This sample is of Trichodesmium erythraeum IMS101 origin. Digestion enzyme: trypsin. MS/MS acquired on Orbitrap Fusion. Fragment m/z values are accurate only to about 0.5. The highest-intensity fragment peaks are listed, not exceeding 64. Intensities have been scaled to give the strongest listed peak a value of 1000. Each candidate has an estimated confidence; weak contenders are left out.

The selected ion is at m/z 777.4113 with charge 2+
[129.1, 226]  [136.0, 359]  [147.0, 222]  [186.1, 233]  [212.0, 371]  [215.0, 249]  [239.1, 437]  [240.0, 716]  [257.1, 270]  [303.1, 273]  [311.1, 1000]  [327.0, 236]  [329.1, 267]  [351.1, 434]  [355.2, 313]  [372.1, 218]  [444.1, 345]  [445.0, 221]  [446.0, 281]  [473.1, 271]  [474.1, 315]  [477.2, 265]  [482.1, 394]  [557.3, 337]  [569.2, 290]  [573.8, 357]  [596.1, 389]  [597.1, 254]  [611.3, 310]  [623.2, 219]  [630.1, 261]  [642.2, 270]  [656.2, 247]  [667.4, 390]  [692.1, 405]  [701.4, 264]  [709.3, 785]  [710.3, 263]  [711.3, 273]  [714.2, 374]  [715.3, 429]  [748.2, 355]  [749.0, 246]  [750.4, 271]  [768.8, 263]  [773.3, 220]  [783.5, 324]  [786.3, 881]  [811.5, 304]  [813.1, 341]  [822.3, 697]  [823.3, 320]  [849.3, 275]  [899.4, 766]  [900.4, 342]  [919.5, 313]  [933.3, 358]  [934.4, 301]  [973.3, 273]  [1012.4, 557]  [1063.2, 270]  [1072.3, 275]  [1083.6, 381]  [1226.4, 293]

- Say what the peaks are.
  129.1  y1-18
136.0  imm(Y)
147.0  y1
240.0  b2-17
257.1  b2
351.1  y3
355.2  y6^2+
473.1  b4-18
474.1  b4-17
482.1  y4
596.1  y5
709.3  y6
710.3  y6 isotope
714.2  b6-18
822.3  y7
823.3  y7 isotope
1226.4  y10

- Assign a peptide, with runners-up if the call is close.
  QQAYIQILNMGFK (confident)